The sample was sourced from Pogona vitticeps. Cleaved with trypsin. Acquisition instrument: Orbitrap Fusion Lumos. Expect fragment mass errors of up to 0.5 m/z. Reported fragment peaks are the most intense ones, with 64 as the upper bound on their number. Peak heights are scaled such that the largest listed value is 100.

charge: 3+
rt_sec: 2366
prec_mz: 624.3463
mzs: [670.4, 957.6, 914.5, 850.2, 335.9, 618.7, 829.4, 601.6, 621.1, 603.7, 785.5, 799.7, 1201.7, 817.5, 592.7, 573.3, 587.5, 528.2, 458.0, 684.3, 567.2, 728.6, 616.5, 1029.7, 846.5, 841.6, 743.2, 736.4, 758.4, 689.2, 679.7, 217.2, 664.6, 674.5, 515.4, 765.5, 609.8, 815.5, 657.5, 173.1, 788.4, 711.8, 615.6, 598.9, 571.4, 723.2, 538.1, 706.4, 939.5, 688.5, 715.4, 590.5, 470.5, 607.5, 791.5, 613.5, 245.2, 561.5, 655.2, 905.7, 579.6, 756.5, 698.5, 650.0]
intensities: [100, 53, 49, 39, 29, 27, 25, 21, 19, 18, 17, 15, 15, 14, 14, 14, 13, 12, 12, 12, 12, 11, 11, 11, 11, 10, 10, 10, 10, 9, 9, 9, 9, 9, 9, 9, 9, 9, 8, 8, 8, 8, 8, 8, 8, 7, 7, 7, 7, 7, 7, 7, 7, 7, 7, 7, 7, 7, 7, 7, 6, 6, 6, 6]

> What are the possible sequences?
TATLNRTAKPFPGVQNR, near certain

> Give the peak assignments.
573.3: y5; 670.4: y6; 335.9: y6²⁺; 817.5: y7; 914.5: y8; 743.2: y13²⁺; 799.7: y14²⁺; 850.2: y15²⁺; 567.2: y15³⁺; 173.1: b2; 657.5: b6; 758.4: b7; 829.4: b8; 957.6: b9; 1201.7: b11; 601.6: b11²⁺; 650.0: b12²⁺; 598.9: y11-H2O²⁺; 939.5: b9-H2O; 470.5: b9-H2O²⁺; 458.0: y8²⁺ or y12³⁺; 618.7: parent-H2O³⁺